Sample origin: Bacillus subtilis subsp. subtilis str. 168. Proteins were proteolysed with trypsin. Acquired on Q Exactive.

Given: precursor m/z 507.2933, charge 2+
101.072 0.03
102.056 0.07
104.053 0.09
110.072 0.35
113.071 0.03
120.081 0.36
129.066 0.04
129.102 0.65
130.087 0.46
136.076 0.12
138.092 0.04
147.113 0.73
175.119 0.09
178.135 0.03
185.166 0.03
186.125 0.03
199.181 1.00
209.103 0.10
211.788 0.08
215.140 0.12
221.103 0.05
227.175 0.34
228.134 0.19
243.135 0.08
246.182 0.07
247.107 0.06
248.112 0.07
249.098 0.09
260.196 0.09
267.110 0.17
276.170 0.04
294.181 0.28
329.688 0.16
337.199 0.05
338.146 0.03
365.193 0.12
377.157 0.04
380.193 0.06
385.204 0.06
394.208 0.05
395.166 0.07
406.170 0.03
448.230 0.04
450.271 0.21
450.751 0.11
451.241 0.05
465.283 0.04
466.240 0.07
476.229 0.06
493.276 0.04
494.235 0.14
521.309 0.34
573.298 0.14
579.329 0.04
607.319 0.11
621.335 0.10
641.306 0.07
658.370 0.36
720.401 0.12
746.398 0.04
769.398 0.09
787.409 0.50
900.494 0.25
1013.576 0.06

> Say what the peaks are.
147.11 y1 +K, 294.18 y2 +F, 450.27 y4 +GV, 521.31 y5 +A, 658.37 y6 +H, 329.69 y6++, 787.41 y7 +E, 394.21 y7++, 900.49 y8 +L, 450.75 y8++, 227.18 b2 +IL, 493.28 b4 +EH, 621.34 b6 +AG, 720.40 b7 +V, 129.10 y1-H2O, 130.09 y1-NH3, 276.17 y2-H2O, 769.40 y7-H2O, 385.20 y7-H2O++, 199.18 a2, 465.28 a4, 1013.58 prec, 101.07 internal AG-CO, 129.07 internal AG, 209.10 internal HA, 215.14 internal LE-CO, 228.13 internal AGV, 243.14 internal LE, 249.10 internal EH-H2O, 267.11 internal EH, 338.15 internal EHA, 365.19 internal HAGV, 380.19 internal LEH, 395.17 internal EHAG, 102.06 imm(E), 110.07 imm(H), 120.08 imm(F)

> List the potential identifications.
ILEHAGVFK (0.99)

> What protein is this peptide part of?
Galactose-1-phosphate uridylyltransferase (galT, P39575), residues 479 to 487.

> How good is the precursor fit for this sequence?
We calculate m/z 507.2926, so the error is +1.5 ppm.